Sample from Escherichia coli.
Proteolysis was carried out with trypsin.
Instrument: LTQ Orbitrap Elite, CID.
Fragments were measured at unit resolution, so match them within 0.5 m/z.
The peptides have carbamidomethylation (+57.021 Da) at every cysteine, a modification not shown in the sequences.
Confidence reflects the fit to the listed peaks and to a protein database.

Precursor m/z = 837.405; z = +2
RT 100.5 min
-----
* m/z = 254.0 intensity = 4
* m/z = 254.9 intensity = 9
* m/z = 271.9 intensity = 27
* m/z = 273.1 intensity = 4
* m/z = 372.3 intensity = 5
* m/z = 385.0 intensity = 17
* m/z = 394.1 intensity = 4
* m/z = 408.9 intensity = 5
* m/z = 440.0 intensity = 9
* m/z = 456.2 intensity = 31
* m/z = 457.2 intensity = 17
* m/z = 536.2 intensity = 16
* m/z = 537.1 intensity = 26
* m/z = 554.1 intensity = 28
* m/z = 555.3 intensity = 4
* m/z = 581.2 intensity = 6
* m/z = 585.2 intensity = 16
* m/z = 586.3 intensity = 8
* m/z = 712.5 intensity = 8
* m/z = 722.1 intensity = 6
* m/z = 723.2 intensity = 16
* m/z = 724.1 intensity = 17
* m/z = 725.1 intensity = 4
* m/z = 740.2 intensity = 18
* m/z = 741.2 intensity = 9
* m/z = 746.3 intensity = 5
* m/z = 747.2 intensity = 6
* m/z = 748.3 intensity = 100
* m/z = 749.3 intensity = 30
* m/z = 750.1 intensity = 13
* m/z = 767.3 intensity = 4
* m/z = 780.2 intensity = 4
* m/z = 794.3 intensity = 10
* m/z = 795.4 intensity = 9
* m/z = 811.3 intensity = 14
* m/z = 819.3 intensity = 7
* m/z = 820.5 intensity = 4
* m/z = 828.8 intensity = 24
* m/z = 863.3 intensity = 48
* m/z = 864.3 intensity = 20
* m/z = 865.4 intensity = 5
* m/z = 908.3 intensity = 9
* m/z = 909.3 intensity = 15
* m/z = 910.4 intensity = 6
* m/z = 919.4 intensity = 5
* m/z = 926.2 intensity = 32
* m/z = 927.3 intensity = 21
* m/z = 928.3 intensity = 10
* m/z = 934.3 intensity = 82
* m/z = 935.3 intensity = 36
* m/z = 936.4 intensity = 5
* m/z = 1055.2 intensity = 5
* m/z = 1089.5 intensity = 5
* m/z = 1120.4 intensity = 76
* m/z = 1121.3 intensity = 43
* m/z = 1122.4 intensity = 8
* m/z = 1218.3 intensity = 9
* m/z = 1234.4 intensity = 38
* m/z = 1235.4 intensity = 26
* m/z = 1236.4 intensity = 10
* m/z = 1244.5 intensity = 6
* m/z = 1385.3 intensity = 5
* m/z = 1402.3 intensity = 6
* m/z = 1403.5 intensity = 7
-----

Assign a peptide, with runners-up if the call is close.
[Gln->pyro-Glu]-QAEKNWADYEALPR - 0.99

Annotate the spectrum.
y6 (748.3), y8 (934.3), y9 (1120.4), y7 (863.3), y9 13C (1121.3), y10 (1234.4), y8 13C (935.3), b8 (926.2), y4 (456.2), y6 13C (749.3), b5 (554.1), y2 (271.9), y10 13C (1235.4), b5-NH3 (537.1), b8 13C (927.3), y7 13C (864.3), b6 (740.2), y3 (385.0), y5 (585.2), b5-H2O (536.2), b6-NH3 (723.2), b8-NH3 (909.3), b7 (811.3), b4 (440.0), b6 13C (741.2), b10 (1218.3), y2-NH3 (254.9), b8-H2O (908.3), y5 13C (586.3), b8-NH3 13C (910.4), b6-H2O (722.1), b9 (1089.5), y12++ (746.3), b12-NH3 (1385.3), b5 13C (555.3), y2-H2O (254.0)

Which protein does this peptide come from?
Methyl-accepting chemotaxis protein I (tsr, P02942), residues 100 to 113.

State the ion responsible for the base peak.
That's y6 at m/z 748.3, in other words the last 6 residues (YEALPR), charge 1+.

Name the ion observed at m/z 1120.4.
m/z 1120.4 is identified as y9, representing the last 9 residues (WADYEALPR), charge 1+.